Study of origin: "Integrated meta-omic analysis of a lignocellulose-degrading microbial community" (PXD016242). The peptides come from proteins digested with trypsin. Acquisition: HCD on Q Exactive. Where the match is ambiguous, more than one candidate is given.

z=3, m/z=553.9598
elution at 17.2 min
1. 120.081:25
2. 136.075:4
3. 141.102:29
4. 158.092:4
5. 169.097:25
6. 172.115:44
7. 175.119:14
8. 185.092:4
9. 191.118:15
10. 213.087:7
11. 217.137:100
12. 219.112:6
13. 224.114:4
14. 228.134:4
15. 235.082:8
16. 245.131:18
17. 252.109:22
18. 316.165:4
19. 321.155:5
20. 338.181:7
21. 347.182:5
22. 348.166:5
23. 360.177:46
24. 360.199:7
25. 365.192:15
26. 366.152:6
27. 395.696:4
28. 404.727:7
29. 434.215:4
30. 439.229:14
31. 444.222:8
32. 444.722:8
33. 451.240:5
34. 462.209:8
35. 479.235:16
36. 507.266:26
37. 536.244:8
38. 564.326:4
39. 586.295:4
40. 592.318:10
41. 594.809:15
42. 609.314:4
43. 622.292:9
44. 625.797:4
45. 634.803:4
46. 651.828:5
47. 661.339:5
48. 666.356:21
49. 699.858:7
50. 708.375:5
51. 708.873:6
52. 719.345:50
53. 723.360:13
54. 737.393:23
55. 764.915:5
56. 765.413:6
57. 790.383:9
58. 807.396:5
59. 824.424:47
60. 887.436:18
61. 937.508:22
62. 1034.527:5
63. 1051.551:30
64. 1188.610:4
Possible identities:
  MIINHNISALNTYR	99%
Bonds covered: 12 of 13
From protein: Flagellin (fla, L7VMT1)
Position in protein: 1-14
Taxon: Thermoclostridium stercorarium
Order taken from the database: L10-N11
Assignments:
| m/z | ion |
|---|---|
| 175.12 | y1 |
| 338.18 | y2 |
| 439.23 | y3 |
| 666.36 | y5 |
| 737.39 | y6 |
| 824.42 | y7 |
| 937.51 | y8 |
| 1051.55 | y9 |
| 1188.61 | y10 |
| 594.81 | y10 2+ |
| 651.83 | y11 2+ |
| 708.38 | y12 2+ |
| 764.92 | y13 2+ |
| 245.13 | b2 |
| 609.31 | b5 |
| 723.36 | b6 |
| 158.09 | y1-NH3 |
| 321.16 | y2-NH3 |
| 536.24 | y4-NH3 |
| 360.20 | y6-H2O 2+ |
| 807.40 | y7-NH3 |
| 1034.53 | y9-NH3 |
| 586.30 | y10-NH3 2+ |
| 699.86 | y12-NH3 2+ |
| 217.14 | a2 |
| 224.11 | int. NH-CO |
| 228.13 | int. IN |
| 252.11 | int. NH |
| 365.19 | int. INH |
| 366.15 | int. NHN |
| 479.24 | int. INHN |
| 136.08 | Y immonium |
| 708.87 | y12 2+ M+1 |
| 765.41 | y13 2+ M+1 |
Another precursor seems to contribute: FAPAPDFGAGR (2+), giving b2 219.11, b3 316.17, y5 507.27, y6 622.29, y7 719.35, y8 790.38, y9 887.44